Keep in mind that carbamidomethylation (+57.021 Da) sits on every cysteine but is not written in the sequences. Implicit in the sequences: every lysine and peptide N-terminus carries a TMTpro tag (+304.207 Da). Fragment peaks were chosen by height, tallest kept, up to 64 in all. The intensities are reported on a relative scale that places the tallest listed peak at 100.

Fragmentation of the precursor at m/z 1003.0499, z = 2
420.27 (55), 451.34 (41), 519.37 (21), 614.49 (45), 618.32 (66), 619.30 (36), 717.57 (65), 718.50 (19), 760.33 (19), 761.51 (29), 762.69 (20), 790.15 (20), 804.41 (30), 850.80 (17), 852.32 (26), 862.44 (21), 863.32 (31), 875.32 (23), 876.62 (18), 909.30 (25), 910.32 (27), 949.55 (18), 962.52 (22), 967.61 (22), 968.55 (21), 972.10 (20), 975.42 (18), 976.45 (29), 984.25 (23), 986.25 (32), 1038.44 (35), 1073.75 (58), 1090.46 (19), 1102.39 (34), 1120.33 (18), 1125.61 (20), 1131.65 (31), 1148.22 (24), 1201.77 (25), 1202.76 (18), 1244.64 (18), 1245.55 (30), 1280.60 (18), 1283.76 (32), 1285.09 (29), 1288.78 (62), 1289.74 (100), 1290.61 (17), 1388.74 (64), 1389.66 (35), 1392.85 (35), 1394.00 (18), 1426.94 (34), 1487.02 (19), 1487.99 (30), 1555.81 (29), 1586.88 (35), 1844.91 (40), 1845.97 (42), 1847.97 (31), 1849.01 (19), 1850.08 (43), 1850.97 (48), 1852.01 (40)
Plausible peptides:
1. DVVVSYYNFYK | confident, 99%
Mods: only the fixed ones | Explained intensity: 30% | Cleavages seen: 10 of 10 | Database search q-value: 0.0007
Fragment assignments: [(451.34, "y1"), (614.49, "y2"), (761.51, "y3"), (875.32, "y4"), (1038.44, "y5"), (1201.77, "y6"), (1288.78, "y7"), (1487.02, "y9"), (420.27, "b1"), (519.37, "b2"), (618.32, "b3"), (717.57, "b4"), (804.41, "b5"), (967.61, "b6"), (1244.64, "b8"), (949.55, "b6-H2O"), (718.50, "b4+i"), (1202.76, "y6+i")]

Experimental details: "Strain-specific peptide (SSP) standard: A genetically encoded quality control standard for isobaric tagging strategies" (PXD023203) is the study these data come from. Species of origin: Mus musculus. Proteolysis was carried out with trypsin. MS/MS on Orbitrap Eclipse, fragmentation by CID. Expect fragment mass errors of up to 0.5 m/z.